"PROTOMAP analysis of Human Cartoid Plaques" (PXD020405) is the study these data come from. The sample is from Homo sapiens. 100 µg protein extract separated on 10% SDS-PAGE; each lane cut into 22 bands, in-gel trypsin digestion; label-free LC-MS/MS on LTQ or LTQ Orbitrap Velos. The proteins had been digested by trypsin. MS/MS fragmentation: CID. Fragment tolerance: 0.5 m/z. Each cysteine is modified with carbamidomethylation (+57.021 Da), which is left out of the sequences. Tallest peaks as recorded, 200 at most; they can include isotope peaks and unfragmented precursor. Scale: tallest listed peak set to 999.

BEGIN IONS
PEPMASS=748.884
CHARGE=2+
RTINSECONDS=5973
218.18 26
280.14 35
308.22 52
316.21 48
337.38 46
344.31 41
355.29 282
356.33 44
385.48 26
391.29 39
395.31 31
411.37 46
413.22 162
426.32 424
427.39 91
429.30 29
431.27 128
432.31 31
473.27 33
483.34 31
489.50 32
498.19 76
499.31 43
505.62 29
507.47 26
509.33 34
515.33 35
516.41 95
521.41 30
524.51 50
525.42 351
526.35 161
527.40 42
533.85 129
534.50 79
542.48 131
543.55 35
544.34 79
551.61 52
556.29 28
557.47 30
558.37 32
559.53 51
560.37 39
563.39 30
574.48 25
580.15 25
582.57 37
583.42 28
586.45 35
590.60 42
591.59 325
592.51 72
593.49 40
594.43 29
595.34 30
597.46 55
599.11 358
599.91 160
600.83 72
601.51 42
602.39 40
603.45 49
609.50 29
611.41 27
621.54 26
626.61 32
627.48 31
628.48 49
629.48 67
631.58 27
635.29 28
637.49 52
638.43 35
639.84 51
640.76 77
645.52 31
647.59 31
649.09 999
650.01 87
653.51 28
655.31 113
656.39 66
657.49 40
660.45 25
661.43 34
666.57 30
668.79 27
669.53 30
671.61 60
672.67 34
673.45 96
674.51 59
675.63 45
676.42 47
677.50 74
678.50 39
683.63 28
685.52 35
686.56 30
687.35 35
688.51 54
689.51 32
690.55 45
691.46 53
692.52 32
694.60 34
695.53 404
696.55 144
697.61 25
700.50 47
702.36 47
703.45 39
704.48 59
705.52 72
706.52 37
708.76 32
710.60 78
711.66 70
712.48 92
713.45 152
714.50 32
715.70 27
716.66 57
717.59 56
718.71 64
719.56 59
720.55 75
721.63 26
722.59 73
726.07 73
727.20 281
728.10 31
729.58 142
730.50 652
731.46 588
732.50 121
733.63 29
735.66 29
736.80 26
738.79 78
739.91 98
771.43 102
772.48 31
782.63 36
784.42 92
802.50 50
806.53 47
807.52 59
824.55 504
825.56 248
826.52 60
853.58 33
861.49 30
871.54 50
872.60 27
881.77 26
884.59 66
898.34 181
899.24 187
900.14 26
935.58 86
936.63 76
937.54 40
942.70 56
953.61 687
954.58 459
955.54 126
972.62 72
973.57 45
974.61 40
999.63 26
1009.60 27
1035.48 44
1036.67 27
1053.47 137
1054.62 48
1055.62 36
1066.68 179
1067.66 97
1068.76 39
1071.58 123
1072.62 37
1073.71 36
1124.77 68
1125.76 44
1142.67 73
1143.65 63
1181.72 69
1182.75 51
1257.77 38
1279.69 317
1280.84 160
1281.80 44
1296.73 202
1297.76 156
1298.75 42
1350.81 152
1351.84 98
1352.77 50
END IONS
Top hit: SIDDLEEK(ac)VAHAK (90%)
Explained intensity: 46%
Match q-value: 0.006
Observed mass: 1495.753 Da
Residues whose order the peaks leave open: S1-I2
Annotated peaks:
mz,ion
218.18,y2
355.29,y3
426.32,y4
525.42,y5
695.53,y6
824.55,y7
953.61,y8
1066.68,y9
533.85,y9^2
1181.72,y10
591.59,y10^2
1296.73,y11
649.09,y11^2
316.21,b3
431.27,b4
544.34,b5
673.45,b6
802.50,b7
972.62,b8
1071.58,b9
1142.67,b10
1279.69,b11
1350.81,b12
806.53,y7-H2O
807.52,y7-NH3
935.58,y8-H2O
413.22,b4-H2O
655.31,b6-H2O
784.42,b7-H2O
516.41,a5
739.91,precursor-H2O^2
356.33,y3 M+1
427.39,y4 M+1
432.31,b4 M+1
696.55,y6 M+1
825.56,y7 M+1
954.58,y8 M+1
973.57,b8 M+1
1067.66,y9 M+1
1072.62,b9 M+1
1143.65,b10 M+1
1182.75,y10 M+1
1280.84,b11 M+1
1297.76,y11 M+1
1351.84,b12 M+1